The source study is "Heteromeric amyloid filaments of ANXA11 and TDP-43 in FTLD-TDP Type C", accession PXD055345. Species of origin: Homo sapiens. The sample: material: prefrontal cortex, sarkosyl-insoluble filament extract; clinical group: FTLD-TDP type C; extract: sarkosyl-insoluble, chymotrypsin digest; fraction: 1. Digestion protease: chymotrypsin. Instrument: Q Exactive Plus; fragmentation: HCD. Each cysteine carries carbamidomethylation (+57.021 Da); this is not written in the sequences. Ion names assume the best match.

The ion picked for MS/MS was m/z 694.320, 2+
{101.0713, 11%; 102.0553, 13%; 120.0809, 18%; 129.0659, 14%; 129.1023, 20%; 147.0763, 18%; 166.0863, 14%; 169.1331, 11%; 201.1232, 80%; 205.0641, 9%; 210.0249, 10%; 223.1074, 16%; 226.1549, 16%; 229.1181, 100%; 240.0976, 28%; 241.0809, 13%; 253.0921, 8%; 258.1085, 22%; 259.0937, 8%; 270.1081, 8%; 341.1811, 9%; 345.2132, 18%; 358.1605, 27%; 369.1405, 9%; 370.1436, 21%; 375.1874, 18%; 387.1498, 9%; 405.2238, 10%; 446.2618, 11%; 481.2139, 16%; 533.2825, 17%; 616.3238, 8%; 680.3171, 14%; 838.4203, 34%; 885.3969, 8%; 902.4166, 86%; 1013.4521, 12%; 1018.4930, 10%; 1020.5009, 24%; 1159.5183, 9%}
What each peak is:
b_2: 229.1181
y_8: 902.4166
a_2: 201.1232
y_8-CH4SO: 838.4203
int(EQ-H2O): 240.0976
b_3: 358.1605
int(EQ): 258.1085
y_3: 370.1436
immonium F: 120.0809
int(PGHLQ): 533.2825
y_2: 223.1074
y_1: 166.0863
int(PGHLQM[Oxidation]): 680.3171
immonium E: 102.0553
int(EE-H2O): 241.0809
y_9-NH3: 1013.4521
immonium Q: 101.0713
b_9: 1018.4930
int(PGHL): 405.2238
int(EEQ-H2O): 369.1405
y_10: 1159.5183
int(EEQ): 387.1498
int(M[Oxidation]G): 205.0641
int(EE): 259.0937
y_8-NH3: 885.3969
Proposed peptide: VEEQPGHLQM[Oxidation]GF (near certain)
Mods: oxidation on M10; Formula: C60H90N16O20S; Theoretical neutral mass: 1386.6238 Da; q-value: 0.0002; Protein's organism: Homo sapiens; Observed mass: 1386.625 Da